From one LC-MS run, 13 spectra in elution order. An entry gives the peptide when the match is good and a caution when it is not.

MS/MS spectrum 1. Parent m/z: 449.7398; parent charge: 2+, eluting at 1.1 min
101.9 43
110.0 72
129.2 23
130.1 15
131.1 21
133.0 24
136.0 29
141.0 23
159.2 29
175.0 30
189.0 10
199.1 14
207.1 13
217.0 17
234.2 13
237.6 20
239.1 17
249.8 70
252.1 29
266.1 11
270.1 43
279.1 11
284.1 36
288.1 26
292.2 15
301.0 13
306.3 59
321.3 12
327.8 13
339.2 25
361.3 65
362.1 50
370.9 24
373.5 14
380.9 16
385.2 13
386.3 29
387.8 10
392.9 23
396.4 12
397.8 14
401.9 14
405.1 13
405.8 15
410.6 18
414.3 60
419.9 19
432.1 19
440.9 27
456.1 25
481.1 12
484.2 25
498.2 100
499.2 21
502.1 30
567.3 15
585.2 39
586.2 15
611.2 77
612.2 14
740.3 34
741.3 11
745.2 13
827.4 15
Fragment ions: y1 +R (175.0) | y3 +SV (361.3) | y4 +H (498.2) | y4++ (249.8) | y5 +L (611.2) | y5++ (306.3) | y6 +E (740.3) | y6++ (370.9) | y7 +S (827.4) | y7++ (414.3) | b2 +AS (159.2) | b3 +E (288.1) | b2-H2O (141.0) | a2 (131.1) | b3-H2O or b5++ (270.1) | prec-H2O++ (440.9) | imm H (110.0) | y4 13C (499.2) | y5 13C (612.2) | y6 13C (741.3)
Possible identities: {"ASELHSVR": "very high"}
Calculated mass: 897.4668 Da
Mass error: -2.0 ppm

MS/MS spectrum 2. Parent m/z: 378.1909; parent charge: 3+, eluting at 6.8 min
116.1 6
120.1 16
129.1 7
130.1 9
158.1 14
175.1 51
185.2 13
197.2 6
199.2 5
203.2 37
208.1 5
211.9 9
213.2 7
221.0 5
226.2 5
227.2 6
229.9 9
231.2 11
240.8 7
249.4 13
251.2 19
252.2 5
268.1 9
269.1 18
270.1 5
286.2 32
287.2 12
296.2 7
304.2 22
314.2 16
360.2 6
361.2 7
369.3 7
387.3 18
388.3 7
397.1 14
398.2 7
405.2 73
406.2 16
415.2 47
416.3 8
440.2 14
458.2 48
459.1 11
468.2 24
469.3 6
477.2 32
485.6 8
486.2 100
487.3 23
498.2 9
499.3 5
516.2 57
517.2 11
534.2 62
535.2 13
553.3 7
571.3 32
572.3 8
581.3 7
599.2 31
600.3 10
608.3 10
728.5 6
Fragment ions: y1 +R (175.1) | y2 +E (304.2) | y3 +T (405.2) | y3++ (203.2) | y4 +E (534.2) | b2 +ER (286.2) | b3++ +E (208.1) | b4 +A (486.2) | b5 +L (599.2) | b6 +E (728.5) | y1-NH3 (158.1) | b2-NH3 (269.1) | b3-H2O (397.1) | b4-H2O (468.2) | b5-H2O (581.3) | a3 or y3-H2O (387.3) | b3 or b7++ (415.2) | y3 13C (406.2) | b4 13C (487.3) | y4 13C (535.2) | b5 13C (600.3)
Possible identities: {"EREALETER": "very high"}
Calculated mass: 1131.5520 Da
Mass error: -1.0 ppm

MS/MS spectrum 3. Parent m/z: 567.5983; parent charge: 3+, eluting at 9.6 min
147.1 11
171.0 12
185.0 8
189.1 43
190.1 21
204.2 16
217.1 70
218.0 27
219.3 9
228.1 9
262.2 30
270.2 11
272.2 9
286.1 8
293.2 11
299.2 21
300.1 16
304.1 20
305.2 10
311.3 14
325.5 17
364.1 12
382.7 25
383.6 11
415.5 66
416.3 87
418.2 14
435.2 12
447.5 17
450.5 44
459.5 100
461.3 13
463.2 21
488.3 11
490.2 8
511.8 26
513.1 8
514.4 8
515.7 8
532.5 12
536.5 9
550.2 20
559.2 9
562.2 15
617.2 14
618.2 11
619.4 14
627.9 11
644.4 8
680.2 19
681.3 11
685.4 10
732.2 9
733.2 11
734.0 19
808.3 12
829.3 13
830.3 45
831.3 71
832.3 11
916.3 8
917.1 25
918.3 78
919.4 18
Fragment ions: y2 +SR (262.2) | y3++ +D (189.1) | y6 +STD (680.2) | y7 +Q (808.3) | b2 +ER (286.1) | b6++ (382.7) | b7++ +E (447.5) | y6 13C (681.3)
Possible identities: {"ERLLHDEQSTDDSR": "high"}
Calculated mass: 1699.7762 Da
Mass error: -1.8 ppm

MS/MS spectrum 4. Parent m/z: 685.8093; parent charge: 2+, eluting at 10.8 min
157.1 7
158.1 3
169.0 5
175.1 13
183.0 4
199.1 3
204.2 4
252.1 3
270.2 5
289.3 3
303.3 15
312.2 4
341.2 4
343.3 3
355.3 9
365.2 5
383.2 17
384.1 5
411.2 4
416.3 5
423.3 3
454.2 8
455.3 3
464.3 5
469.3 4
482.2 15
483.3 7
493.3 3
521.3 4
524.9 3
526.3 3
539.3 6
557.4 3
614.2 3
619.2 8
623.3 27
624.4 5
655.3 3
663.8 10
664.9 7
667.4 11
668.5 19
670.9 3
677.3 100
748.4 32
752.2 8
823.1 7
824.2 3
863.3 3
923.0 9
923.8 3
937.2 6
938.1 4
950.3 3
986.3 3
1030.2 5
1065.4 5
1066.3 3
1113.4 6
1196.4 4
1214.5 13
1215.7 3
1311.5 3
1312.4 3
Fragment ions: y1 +R (175.1) | y5 (619.2) | y6 +E (748.4) | y7 +D (863.3) | y8 +S (950.3) | y9 +Y (1113.4) | y10 +T (1214.5) | b5 (623.3) | b6 +E (752.2) | b8 +AN (937.2) | b9 +Q (1065.4) | y1-H2O (157.1) | y2-NH3 (289.3) | y3-H2O (416.3) | b5-H2O++ (303.3) | b5 13C (624.4) | b8 13C (938.1) | b9 13C (1066.3) | y10 13C (1215.7)
Possible identities: {"RTYSDEANQMR": "very high"}
Calculated mass: 1369.6045 Da
Mass error: -0.3 ppm

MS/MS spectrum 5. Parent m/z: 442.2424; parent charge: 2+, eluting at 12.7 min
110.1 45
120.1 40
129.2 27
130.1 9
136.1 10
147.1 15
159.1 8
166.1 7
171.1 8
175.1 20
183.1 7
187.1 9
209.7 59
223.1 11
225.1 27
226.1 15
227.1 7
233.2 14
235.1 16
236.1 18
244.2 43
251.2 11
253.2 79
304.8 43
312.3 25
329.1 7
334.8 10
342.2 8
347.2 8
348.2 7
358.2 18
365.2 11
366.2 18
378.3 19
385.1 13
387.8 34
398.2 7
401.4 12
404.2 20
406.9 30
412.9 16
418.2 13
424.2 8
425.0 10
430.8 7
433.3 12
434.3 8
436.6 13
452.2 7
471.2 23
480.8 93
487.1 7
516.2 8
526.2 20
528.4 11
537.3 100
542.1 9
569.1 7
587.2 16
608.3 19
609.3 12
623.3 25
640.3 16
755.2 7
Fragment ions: y1 +K (147.1) | y2 +P (244.2) | y3 +N (358.2) | y4 +L (471.2) | y4++ (236.1) | y5 +H (608.3) | y5++ (304.8) | y6++ +F (378.3) | y7++ +G (406.9) | b5 (526.2) | b6 +N (640.3) | b6-NH3 (623.3) | b2 or y1-H2O (129.2) | prec-H2O++ (433.3) | imm H (110.1) | imm F (120.1)
Possible identities: {"AGFHLNPK": "very high"}
Calculated mass: 882.4712 Da
Mass error: -1.1 ppm

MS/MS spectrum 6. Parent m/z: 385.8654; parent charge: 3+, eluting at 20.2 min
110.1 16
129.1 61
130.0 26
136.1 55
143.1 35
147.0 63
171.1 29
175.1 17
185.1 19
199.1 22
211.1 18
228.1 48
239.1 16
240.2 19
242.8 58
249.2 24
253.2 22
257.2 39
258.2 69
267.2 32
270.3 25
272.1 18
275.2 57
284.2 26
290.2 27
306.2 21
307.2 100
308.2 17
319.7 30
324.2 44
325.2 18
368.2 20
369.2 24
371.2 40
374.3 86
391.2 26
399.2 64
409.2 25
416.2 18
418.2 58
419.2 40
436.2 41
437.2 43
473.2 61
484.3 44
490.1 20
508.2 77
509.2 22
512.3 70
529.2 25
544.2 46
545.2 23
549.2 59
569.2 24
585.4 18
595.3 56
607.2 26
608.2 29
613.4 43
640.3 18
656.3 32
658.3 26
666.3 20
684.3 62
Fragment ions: y1 +K (147.0) | y2 +C(+57.02) (307.2) | y3 +E (436.2) | y4 +L (549.2) | b2 +EH (267.2) | b4 +GI (437.2) | b5 +A (508.2) | y1-H2O (129.1) | a2 (239.1) | a4 (409.2) | imm H (110.1) | b5 13C (509.2)
Possible identities: {"EHGIAVLEC(+57.02)K": "very high"}
Calculated mass: 1154.5754 Da
Mass error: -0.9 ppm

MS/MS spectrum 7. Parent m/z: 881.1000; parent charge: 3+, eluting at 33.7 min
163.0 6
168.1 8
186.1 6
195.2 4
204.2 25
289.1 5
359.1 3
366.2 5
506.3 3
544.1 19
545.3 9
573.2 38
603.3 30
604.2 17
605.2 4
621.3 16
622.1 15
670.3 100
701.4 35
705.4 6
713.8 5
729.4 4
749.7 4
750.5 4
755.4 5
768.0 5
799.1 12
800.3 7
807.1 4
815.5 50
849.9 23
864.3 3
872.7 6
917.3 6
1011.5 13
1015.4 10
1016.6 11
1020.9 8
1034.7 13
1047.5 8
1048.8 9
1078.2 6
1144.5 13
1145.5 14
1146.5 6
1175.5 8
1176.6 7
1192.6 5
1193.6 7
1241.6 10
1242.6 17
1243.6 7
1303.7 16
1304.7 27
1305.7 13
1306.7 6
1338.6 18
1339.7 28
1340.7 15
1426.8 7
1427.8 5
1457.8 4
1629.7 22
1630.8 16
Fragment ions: y9 (1047.5) | y10 +P (1144.5) | y10++ (573.2) | y11 +P (1241.6) | y11++ (621.3) | y12 +P (1338.6) | y12++ (670.3) | b5 (603.3) | b9 (1015.4) | b10 +C(+57.02) (1175.5) | b11 +K (1303.7) | y18-NH3++ or y18-H2O++ (1011.5) | b10 13C (1176.6)
Possible identities: {"RSFPDPVTDC(+57.02)KPPPPAQEFQTAR": "high"}
Calculated mass: 2640.2755 Da
Mass error: +1.0 ppm

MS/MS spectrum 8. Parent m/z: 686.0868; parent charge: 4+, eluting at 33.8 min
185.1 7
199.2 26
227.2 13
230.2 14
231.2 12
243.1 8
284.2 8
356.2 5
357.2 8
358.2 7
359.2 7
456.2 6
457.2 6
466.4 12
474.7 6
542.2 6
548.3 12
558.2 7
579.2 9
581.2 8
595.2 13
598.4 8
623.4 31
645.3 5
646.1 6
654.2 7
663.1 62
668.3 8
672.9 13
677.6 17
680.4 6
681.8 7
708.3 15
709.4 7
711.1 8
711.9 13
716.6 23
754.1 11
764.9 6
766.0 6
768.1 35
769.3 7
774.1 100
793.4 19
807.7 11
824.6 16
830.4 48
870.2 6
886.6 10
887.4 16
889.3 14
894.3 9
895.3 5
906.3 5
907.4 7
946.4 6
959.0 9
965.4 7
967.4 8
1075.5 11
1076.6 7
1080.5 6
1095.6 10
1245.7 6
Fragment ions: y2 +HK (284.2) | y5 +SSH (595.2) | y6 +L (708.3) | y8 +SV (894.3) | y9 +A (965.4) | y14++ (774.1) | y15++ +L (830.4) | b5 (558.2) | b6 +S (645.3) | b9 +HQG (967.4) | b11++ +DL (598.4) | b12++ +E (663.1) | b13++ +P (711.1) | b14++ +I (768.1) | b15++ +L (824.6) | b16++ +E (889.3) | b20+++ (716.6) | y14-H2O++ (764.9) | y17-H2O++ (907.4) | b18-H2O++ (959.0) | prec-H2O++++ (681.8) | y8 13C (895.3)
Possible identities: {"RGDNDSHQGDLEPILEASVLSSHHK": "very high"}
Calculated mass: 2740.3165 Da
Mass error: +0.6 ppm

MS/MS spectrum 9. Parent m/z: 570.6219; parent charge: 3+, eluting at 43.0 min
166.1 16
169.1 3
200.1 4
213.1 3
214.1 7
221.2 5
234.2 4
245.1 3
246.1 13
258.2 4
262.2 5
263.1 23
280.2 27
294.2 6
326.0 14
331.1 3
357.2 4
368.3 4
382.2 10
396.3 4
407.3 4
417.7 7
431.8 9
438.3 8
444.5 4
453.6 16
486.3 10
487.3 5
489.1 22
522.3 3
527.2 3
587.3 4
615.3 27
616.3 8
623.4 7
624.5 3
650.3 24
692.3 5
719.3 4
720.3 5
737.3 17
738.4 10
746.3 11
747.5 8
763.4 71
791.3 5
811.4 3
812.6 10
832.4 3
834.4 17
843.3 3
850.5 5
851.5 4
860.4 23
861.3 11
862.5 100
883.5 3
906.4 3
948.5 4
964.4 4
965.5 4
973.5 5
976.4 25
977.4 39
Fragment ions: y2 +FK (294.2) | y3 +I (407.3) | y4 +D (522.3) | y5 +T (623.4) | y6 +N (737.3) | y7 +I (850.5) | y8 +N (964.4) | b3 +RSL (357.2) | b4 +E (486.3) | b5 +E (615.3) | b6 +M (746.3) | b7 +N (860.4) | b8 +I (973.5) | y6-H2O (719.3) | y6-NH3 (720.3) | a5 (587.3) | b5 13C (616.3) | y5 13C (624.5) | y6 13C (738.4) | b7 13C (861.3)
Possible identities: {"RSLEEMNINTDIFK": "very high"}
Calculated mass: 1708.8454 Da
Mass error: -0.9 ppm

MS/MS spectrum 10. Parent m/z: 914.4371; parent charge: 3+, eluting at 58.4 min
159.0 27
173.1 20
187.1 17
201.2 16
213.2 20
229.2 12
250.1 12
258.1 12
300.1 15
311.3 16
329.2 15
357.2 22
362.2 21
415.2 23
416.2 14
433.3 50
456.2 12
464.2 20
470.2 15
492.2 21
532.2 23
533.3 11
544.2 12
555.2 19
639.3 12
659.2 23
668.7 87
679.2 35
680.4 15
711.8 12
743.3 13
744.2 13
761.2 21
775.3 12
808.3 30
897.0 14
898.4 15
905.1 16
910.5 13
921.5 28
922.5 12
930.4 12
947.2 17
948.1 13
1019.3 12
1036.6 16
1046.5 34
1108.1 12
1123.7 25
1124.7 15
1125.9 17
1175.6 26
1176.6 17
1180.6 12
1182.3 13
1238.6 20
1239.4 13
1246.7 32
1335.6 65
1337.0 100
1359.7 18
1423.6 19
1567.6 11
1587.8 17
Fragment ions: y3 +NTK (362.2) | y4 +A (433.3) | y5 +V (532.2) | y6 +F (679.2) | y7 +E (808.3) | y8 +L (921.5) | y9 +D (1036.6) | y11 +DS (1238.6) | y12 +P (1335.6) | y12++ (668.7) | y13++ +S (711.8) | y21++ (1125.9) | b3 +ITN (329.2) | b4 +Y (492.2) | b7 +PTA (761.2) | b9 +WV (1046.5) | b10 +E (1175.6) | y4-H2O (415.2) | b8-NH3 (930.4) | a2 (187.1) | a4 (464.2) | b7-H2O or b14-H2O++ (743.3) | imm W (159.0) | y6 13C (680.4) | y8 13C (922.5) | b10 13C (1176.6) | y11 13C (1239.4)
Possible identities: {"ITNYPTAWVEGSSPDSDLEFVANTK": "very high"}
Calculated mass: 2740.2868 Da
Mass error: +1.0 ppm

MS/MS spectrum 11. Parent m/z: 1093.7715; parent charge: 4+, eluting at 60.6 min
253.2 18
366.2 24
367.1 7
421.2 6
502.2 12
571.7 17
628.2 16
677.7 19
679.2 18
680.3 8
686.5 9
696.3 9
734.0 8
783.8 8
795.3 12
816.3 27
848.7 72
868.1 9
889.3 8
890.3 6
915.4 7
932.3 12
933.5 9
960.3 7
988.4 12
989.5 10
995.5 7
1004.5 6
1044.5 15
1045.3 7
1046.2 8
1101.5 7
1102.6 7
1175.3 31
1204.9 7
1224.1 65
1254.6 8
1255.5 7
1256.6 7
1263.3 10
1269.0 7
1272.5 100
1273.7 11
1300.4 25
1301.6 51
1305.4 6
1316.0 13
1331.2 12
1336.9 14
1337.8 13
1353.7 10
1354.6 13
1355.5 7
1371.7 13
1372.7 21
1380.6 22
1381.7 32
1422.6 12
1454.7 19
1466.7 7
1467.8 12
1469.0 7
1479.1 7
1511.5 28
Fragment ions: y4 (502.2) | y6 +GH (696.3) | y7 +V (795.3) | y12 (1371.7) | y12++ (686.5) | y23++ (1300.4) | y24++ +C(+57.02) (1380.6) | b2 +DH (253.2) | b3 +L (366.2) | b9 (1044.5) | b11 +PL (1254.6) | b11++ (628.2) | b12 +V (1353.7) | y11-H2O (1256.6) | y12-NH3 (1354.6) | y13-NH3 (1467.8) | b3 13C (367.1) | b9 13C (1045.3) | b11 13C (1255.5) | y12-NH3 13C (1355.5)
Possible identities: {"DHLPPPEEEPLVLM(+15.99)C(+57.02)GPPPMIQYAC(+57.02)LPNLDHVGHPTER": "low", "DHLPPPEEEPLVLMC(+57.02)GPPPM(+15.99)IQYAC(+57.02)LPNLDHVGHPTER": "very low"}
The peaks do not settle the modification site.

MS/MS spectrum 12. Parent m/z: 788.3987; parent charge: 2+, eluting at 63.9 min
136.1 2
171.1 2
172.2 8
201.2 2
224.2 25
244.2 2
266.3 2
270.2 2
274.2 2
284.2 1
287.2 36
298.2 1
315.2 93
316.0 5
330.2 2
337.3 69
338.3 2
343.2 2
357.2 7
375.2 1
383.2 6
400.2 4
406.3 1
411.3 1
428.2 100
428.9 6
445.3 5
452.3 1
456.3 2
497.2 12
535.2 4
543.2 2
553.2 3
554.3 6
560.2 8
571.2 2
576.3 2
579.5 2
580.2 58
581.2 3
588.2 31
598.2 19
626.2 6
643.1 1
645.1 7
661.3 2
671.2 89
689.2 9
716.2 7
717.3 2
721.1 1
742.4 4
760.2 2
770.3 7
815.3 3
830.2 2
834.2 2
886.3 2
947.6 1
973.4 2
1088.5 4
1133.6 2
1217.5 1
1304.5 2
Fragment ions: b7 (742.4)
Possible identities: {"DLTLDALLEMNEAK": "moderate", "EGSFRLSGGGRPAER": "very low"}
Different peptides fit this precursor.

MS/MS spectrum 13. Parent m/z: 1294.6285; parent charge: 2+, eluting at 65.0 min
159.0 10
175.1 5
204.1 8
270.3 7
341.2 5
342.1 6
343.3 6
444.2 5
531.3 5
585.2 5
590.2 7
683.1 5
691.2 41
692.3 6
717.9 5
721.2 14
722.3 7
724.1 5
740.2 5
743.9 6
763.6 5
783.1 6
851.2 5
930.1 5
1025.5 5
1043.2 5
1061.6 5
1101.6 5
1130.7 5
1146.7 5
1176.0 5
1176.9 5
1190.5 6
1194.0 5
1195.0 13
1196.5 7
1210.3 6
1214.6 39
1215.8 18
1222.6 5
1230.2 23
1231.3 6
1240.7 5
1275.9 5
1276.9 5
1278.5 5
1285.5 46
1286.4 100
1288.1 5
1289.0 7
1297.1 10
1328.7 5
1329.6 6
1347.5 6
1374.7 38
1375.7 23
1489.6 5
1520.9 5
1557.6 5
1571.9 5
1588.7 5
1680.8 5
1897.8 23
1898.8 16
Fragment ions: y1 +R (175.1) | y4 +WGI (531.3) | y5 +C(+57.02) (691.2) | y10 (1190.5) | y12 +AI (1374.7) | y13 +D (1489.6) | y14 +V (1588.7) | y22++ (1230.2) | b11 (1214.6) | b18 (1897.8) | y2-H2O (270.3) | b11-H2O (1196.5) | imm W (159.0) | y5 13C (692.3) | y12 13C (1375.7) | b18 13C (1898.8)
Possible identities: {"ERESLNASIVDAINQAADC(+57.02)WGIR": "very high"}
Calculated mass: 2587.2449 Da
Mass error: -0.9 ppm

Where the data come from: Organisms in this study: Homo sapiens and Human coronavirus OC43. The sample: strain: HEK293; material: cells. The sample was digested using trypsin. The instrument in this experiment was Orbitrap Fusion Lumos; ions were fragmented by HCD. Fragments were measured at unit resolution, so match them within 0.5 m/z.